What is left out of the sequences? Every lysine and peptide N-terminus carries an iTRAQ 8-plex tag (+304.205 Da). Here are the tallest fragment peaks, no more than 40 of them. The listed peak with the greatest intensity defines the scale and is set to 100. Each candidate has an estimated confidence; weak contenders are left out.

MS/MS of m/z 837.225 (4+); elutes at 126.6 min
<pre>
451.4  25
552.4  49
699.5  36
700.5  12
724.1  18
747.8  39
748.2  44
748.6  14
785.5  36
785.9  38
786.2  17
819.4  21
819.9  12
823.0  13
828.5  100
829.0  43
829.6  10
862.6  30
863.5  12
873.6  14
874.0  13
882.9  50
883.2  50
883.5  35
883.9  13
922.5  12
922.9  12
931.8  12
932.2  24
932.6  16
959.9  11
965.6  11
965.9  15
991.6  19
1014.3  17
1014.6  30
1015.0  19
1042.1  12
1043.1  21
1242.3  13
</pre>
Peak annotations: [(451.4, "y1"), (552.4, "y2"), (699.5, "y3"), (862.6, "y4"), (991.6, "y5"), (748.2, "b12^3+"), (785.9, "b13^3+"), (1242.3, "b14^2+"), (828.5, "b14^3+"), (883.2, "b15^3+"), (932.2, "b16^3+"), (965.9, "b17^3+"), (700.5, "y3 isotope"), (863.5, "y4 isotope")]
Best match: KTLALDKTEQEALEYFTK as its M+1 isotope
ID confidence: about even
Alternative assignments: KTLALDKTEQ[Deamidated]EALEYFTK [less likely]
Deamidation and a 13C precursor both add about 1 Da.

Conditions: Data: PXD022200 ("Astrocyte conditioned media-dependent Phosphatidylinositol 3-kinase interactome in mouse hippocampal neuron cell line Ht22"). The biological source of the sample is Mus musculus. The study asks which proteins bind neuronal PI3K in response to astrocyte-secreted signals. Recorded for this sample: strain: Ht22; material: cells; extract: PI3K p85 immunoprecipitate; mixed channels: astrocyte conditioned media x3, cell-free media x3, blocking-peptide negative control. The digesting enzyme was trypsin. Instrument = Orbitrap Fusion; fragmentation = CID. Low-resolution MS/MS; allow 0.5 m/z on fragment masses.